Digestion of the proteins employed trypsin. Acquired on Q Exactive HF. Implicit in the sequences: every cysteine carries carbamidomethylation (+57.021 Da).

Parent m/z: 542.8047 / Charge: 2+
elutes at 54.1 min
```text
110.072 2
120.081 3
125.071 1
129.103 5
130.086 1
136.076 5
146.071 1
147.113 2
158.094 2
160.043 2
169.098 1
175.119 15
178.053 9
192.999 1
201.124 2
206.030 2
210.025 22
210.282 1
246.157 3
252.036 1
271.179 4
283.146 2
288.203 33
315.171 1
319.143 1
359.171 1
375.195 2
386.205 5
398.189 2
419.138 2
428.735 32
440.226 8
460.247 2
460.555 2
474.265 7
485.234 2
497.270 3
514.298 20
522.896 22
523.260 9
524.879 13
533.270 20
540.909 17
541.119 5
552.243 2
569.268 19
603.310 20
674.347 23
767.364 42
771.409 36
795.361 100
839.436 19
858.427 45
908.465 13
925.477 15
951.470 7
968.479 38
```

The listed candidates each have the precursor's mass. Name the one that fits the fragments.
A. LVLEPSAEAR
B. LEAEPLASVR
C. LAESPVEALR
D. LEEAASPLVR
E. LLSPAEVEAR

The answer is E.

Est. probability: 99%
What each peak is: {"158.09": "y1-NH3", "175.12": "y1", "246.16": "y2", "375.20": "y3", "386.21": "y7 2+", "474.27": "y4", "603.31": "y5", "674.35": "y6", "771.41": "y7", "839.44": "b8", "858.43": "y8"}